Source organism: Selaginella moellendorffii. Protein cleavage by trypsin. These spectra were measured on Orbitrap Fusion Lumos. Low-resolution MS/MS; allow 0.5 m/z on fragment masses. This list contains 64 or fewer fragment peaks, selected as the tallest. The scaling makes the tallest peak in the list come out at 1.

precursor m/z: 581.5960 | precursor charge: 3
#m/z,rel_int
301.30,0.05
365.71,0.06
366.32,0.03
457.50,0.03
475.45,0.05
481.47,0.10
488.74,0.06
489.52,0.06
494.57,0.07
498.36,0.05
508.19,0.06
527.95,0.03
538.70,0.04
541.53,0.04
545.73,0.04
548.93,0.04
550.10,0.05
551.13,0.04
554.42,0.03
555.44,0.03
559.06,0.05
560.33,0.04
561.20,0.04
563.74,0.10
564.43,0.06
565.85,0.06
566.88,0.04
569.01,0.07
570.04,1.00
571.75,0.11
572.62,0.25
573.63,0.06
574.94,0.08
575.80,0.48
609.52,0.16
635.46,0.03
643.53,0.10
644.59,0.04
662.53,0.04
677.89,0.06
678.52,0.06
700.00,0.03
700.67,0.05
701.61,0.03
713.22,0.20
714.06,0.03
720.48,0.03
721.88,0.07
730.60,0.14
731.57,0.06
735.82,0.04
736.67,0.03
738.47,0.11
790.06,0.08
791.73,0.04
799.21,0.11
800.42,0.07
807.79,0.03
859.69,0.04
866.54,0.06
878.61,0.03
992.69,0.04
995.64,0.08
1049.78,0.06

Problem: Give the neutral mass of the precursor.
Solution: 1741.766 Da, the result of (m/z minus 1.00728) times 3.

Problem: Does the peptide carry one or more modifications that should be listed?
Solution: No, nothing to report.

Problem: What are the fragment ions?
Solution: 301.30 (y3); 730.60 (y6); 609.52 (y10^2); 677.89 (y11^2); 481.47 (y12^3); 790.06 (b14-H2O^2); 643.53 (y5 or b11^2); 799.21 (b14^2 or y14-NH3^2); 575.80 (prec-H2O^3); 731.57 (y6 isotope)

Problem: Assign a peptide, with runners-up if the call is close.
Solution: EGDSHTEQESWRPGK, very strong